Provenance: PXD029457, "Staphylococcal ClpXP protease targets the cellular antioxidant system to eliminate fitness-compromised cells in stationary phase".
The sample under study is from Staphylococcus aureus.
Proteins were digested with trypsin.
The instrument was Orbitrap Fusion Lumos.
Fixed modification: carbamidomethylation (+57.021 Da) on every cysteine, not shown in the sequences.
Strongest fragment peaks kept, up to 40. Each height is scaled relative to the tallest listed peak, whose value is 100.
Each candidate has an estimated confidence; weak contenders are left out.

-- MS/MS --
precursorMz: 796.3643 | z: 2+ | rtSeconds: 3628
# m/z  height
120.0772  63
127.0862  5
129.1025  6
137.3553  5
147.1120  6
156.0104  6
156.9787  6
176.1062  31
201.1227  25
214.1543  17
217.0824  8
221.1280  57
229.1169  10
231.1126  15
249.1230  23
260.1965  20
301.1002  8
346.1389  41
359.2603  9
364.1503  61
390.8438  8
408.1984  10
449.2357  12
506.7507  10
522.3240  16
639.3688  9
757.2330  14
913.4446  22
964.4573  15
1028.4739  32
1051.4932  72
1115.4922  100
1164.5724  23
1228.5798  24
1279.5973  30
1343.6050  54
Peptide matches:
  FTDISDDM[Oxidation]EYVLK	99%
PTMs: oxidation on M8
Error: +1.1 ppm
Cleavages seen: 9 of 12
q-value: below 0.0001
Peak assignments:
* 129.1025 = y1-H2O
* 147.1120 = y1
* 201.1227 = int. IS
* 217.0824 = int. TD
* 221.1280 = a2
* 229.1169 = int. DI
* 231.1126 = b2-H2O
* 249.1230 = b2
* 260.1965 = y2
* 346.1389 = b3-H2O
* 359.2603 = y3
* 364.1503 = b3
* 522.3240 = y4
* 913.4446 = y7
* 964.4573 = y8-CH4SO
* 1028.4739 = y8
* 1051.4932 = y9-CH4SO
* 1115.4922 = y9
* 1164.5724 = y10-CH4SO
* 1228.5798 = y10
* 1279.5973 = y11-CH4SO
* 1343.6050 = y11